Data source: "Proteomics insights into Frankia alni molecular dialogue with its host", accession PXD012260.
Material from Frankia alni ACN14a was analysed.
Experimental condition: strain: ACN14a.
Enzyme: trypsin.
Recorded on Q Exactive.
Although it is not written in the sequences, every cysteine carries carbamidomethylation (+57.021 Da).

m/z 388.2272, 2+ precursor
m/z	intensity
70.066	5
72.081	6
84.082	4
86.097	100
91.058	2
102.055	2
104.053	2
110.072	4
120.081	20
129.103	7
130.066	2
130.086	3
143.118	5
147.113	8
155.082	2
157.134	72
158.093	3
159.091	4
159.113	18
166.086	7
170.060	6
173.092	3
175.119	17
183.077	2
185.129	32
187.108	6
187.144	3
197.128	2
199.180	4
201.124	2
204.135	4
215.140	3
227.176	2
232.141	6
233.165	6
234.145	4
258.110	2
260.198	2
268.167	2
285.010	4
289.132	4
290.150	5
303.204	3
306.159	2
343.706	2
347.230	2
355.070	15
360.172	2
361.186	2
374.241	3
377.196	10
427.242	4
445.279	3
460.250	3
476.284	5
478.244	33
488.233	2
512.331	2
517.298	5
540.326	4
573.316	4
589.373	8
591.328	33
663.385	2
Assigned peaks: 86.10 [imm. L/I], 157.13 [a2], 478.24 [y4], 591.33 [y5], 185.13 [b2], 175.12 [y1], 377.20 [y3], 199.18 [internal LL-CO], 573.32 [y5-H2O], 289.13 [y2-NH3], 187.14 [internal LT-CO], 173.09 [internal TA], 158.09 [y1-NH3], 215.14 [internal LT], 360.17 [y3-NH3], 197.13 [internal LT-H2O], 104.05 [imm. M], 155.08 [internal TA-H2O], 227.18 [internal LL], 343.71 [y6-H2O²⁺], 306.16 [y2]
First choice: ALLTAMR
ID confidence: 99%
Alternatives: n/a
Modified residues: none
Formula: C33H62N10O9S
Theoretical neutral mass: 774.4422 Da
Matched intensity: 61%
Bond coverage: 5 of 6
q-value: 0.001
Species: Frankia alni
Order taken from the database: A1-L2
Probable co-eluting peptide: IAFAAVGK (2+), giving 147.11 [y1], 204.14 [y2], 303.20 [y3], 374.24 [y4], 445.28 [y5], 663.39 [y7]